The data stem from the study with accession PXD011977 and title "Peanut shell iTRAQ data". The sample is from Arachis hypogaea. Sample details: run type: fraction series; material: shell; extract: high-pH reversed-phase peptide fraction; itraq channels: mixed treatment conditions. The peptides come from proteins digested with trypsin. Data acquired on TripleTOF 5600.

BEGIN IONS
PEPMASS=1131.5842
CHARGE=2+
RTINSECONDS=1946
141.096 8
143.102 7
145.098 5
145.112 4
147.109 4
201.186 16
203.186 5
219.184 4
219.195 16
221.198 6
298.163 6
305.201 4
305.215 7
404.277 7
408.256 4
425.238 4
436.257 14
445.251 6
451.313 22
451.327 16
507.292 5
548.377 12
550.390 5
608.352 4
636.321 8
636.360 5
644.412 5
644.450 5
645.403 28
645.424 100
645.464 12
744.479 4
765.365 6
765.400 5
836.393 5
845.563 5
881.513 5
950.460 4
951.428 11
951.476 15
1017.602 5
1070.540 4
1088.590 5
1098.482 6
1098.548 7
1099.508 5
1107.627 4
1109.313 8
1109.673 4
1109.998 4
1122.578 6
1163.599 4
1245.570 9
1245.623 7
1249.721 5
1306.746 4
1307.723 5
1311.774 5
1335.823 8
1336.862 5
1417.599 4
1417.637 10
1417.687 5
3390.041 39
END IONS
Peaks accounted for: a1 408.256 | b1 436.257 | y1 451.313 | b2 507.292 | y2 548.377 | b3 636.321 | y3 645.424 | y4 744.479 | b4 765.365 | b6 951.428 | y7 1017.602 | p-H2O²⁺ 1122.578 | b8 1245.570 | b10 1417.637
Peptide call: [+304.2054]-MAEEADFFGDTVPPK[+304.2054]
Match confidence: high
PTMs: an iTRAQ 8-plex tag on the N-terminus and an iTRAQ 8-plex tag on K15 | Elemental formula: C88[13C]14H156N22[15N]2O31S | Calculated mass: 2261.1499 Da | Error: +1.7 ppm | Bonds covered: 11 of 14 | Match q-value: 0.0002 | Observed mass: 2261.154 Da | Order not shown by the fragments: A5-D6, G9-D10